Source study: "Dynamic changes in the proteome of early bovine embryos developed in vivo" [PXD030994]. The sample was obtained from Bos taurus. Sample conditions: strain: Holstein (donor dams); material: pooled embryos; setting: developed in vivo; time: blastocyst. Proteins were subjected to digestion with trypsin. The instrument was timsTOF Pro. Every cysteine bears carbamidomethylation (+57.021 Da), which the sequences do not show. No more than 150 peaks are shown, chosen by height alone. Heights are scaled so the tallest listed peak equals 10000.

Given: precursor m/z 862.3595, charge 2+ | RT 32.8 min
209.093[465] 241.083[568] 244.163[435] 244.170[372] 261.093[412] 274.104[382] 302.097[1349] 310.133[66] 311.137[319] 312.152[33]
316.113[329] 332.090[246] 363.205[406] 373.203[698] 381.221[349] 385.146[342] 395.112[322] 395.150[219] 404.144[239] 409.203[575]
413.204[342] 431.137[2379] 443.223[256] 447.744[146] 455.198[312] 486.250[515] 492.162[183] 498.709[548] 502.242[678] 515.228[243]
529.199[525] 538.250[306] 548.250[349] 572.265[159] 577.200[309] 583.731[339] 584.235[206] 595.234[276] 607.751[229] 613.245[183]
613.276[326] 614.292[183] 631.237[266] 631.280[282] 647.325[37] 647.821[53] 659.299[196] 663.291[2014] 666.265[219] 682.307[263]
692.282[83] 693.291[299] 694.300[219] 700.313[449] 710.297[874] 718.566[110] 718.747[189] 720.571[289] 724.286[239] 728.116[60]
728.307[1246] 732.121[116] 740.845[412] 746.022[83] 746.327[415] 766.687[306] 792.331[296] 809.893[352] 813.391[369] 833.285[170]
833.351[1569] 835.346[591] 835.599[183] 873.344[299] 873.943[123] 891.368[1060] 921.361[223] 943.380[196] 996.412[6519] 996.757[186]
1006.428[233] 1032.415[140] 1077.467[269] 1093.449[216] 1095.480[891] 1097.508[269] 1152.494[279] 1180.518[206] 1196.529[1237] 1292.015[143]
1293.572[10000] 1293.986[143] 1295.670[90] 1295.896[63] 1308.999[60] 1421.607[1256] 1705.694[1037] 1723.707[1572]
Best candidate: DGEEPTVYSDEEEPK [99%]
Bonds covered: 11 of 14
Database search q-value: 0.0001
Protein: Membrane-associated progesterone receptor component 1 (PGRMC1, G5E5M5)
Position in protein: 208-222
Observed mass: 1722.704 Da
Order not fixed by the main ion series: D1-E3, P14-K15
Assigned peaks: y2 at 244.163 | a3 at 274.104 | b3 at 302.097 | internal GEE at 316.113 | y3 at 373.203 | b4 at 431.137 | y8++ at 498.709 | y4 at 502.242 | y9++ at 548.250 | y5-H2O at 613.276 | y5 at 631.280 | internal PTVYSD at 663.291 | a7 at 700.313 | b7-H2O at 710.297 | b7 at 728.307 | y6 at 746.327 | y7 at 833.351 | b8-H2O at 873.344 | b8 at 891.368 | y8 at 996.412 | y9-H2O at 1077.467 | b10 at 1093.449 | y9 at 1095.480 | y10 at 1196.529 | y11 at 1293.572 | prec at 1723.707